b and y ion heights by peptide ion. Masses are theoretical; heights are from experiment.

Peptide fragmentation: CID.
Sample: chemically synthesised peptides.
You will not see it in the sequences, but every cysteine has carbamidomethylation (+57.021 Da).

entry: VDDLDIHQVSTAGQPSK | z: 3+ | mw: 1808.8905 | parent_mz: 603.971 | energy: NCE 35
| MZ | Relative | ion |
| :--- | :--- | :--- |
| 1122.543 | 20 | b10 |
| 1035.510 | 50 | b9 |
| 1002.521 | 20 | y10 |
| 936.442 | 50 | b8 |
| 874.463 | 30 | y9 |
| 855.918 | 729 | y16²⁺ |
| 832.400 | 20 | b16²⁺ |
| 808.384 | 20 | b7 |
| 798.405 | 999 | y15²⁺ |
| 775.394 | 420 | y8 |
| 740.357 | 270 | b14²⁺ |
| 688.362 | 210 | y7 |
| 684.349 | 340 | y13²⁺ |
| 676.328 | 40 | b13²⁺ |
| 671.325 | 40 | b6 |
| 647.817 | 80 | b12²⁺ |
| 626.836 | 270 | y12²⁺ |
| 612.299 | 30 | b11²⁺ |
| 587.315 | 160 | y6 |
| 570.294 | 200 | y11²⁺ |
| 561.775 | 90 | b10²⁺ |
| 558.241 | 130 | b5 |
| 518.259 | 320 | b9²⁺ |
| 516.278 | 310 | y5 |
| 468.725 | 80 | b8²⁺ |
| 459.256 | 40 | y4 |
| 443.214 | 50 | b4 |
| 388.201 | 30 | y8²⁺ |
| 344.685 | 30 | y7²⁺ |
| 331.198 | 90 | y3 |
| 330.130 | 100 | b3 |
| 215.103 | 110 | b2 |

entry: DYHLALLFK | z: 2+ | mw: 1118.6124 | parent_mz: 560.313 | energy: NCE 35
| MZ | Relative | ion |
| :--- | :--- | :--- |
| 973.514 | 80 | b8 |
| 841.529 | 140 | y7 |
| 826.446 | 150 | b7 |
| 713.362 | 100 | b6 |
| 704.471 | 380 | y6 |
| 600.278 | 70 | b5 |
| 591.386 | 250 | y5 |
| 529.241 | 120 | b4 |
| 520.349 | 100 | y4 |
| 502.800 | 490 | y8²⁺ |
| 421.268 | 999 | y7²⁺ |
| 416.156 | 240 | b3 |
| 407.265 | 60 | y3 |
| 294.181 | 80 | y2 |

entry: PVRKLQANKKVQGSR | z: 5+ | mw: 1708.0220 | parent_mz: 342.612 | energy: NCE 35
| MZ | Relative | ion |
| :--- | :--- | :--- |
| 674.394 | 53 | y6 |
| 546.299 | 210 | y5 |
| 518.325 | 158 | b9²⁺ |
| 494.288 | 158 | y9²⁺ |
| 458.770 | 158 | y8²⁺ |
| 454.277 | 105 | b8²⁺ |
| 452.941 | 158 | y12³⁺ |
| 447.231 | 263 | y4 |
| 421.607 | 158 | b11³⁺ |
| 410.242 | 158 | y11³⁺ |
| 401.748 | 736 | y7²⁺ |
| 397.256 | 263 | b7²⁺ |
| 372.548 | 105 | y10³⁺ |
| 361.737 | 53 | b6²⁺ |
| 353.230 | 158 | b3 |
| 329.861 | 158 | y9³⁺ |
| 319.172 | 999 | y3 |
| 306.182 | 105 | y8³⁺ |
| 303.187 | 105 | b8³⁺ |
| 297.708 | 210 | b5²⁺ |
| 273.653 | 105 | y5²⁺ |
| 268.168 | 105 | y7³⁺ |
| 265.173 | 105 | b7³⁺ |
| 262.151 | 105 | y2 |
| 241.166 | 105 | b4²⁺ |
| 175.119 | 105 | y1 |

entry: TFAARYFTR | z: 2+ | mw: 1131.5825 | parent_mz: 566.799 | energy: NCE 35
| MZ | Relative | ion |
| :--- | :--- | :--- |
| 958.478 | 999 | b8 |
| 884.474 | 86 | y7 |
| 857.430 | 485 | b7 |
| 813.437 | 114 | y6 |
| 742.399 | 57 | y5 |
| 710.362 | 228 | b6 |
| 586.298 | 999 | y4 |
| 547.299 | 457 | b5 |
| 516.275 | 228 | y8²⁺ |
| 479.743 | 57 | b8²⁺ |
| 442.741 | 342 | y7²⁺ |
| 429.219 | 86 | b7²⁺ |
| 423.235 | 314 | y3 |
| 407.222 | 200 | y6²⁺ |
| 391.198 | 57 | b4 |
| 371.703 | 114 | y5²⁺ |
| 320.160 | 342 | b3 |
| 276.167 | 200 | y2 |
| 249.123 | 657 | b2 |
| 175.119 | 485 | y1 |